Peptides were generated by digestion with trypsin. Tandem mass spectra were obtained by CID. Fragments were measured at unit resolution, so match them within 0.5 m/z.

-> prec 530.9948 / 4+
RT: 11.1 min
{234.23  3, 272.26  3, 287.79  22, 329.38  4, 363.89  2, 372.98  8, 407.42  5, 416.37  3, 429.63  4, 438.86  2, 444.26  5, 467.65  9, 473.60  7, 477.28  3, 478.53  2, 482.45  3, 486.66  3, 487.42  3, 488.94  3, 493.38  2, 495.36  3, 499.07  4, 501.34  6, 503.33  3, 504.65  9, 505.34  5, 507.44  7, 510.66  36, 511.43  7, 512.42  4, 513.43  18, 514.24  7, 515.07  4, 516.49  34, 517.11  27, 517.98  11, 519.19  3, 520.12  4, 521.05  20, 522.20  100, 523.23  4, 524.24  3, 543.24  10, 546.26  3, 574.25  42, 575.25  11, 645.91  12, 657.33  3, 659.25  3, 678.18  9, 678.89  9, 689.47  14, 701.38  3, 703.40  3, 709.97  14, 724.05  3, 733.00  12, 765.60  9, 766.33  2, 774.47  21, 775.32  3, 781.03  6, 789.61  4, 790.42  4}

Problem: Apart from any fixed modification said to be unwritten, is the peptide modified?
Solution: The answer is no.

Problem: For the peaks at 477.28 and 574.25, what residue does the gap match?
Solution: Gap of 96.97 observed, consistent with residue mass 97.05 for proline (P).

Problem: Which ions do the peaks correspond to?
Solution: 234.23 -> y2+ | 287.79 -> y5++ | 372.98 -> b3+ or b7++ | 444.26 -> b4+ | 477.28 -> y4+ | 516.49 -> b14+++ | 543.24 -> b5+ | 574.25 -> y5+ | 575.25 -> y5+ iso1 | 645.91 -> y11++ or b12++ | 657.33 -> b6+ | 689.47 -> y12++ | 703.40 -> y6+ | 709.97 -> b13++ | 733.00 -> y13++ | 774.47 -> b14++

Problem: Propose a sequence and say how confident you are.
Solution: KEDAVNSSDKTDQEPDQSK, 99%

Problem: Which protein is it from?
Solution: Uncharacterized protein (A0A8W8MCM9), residues 372 to 390 (shared; other genes: 1).

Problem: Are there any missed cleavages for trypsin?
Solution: 2, on the C-terminal side of K1 and K10.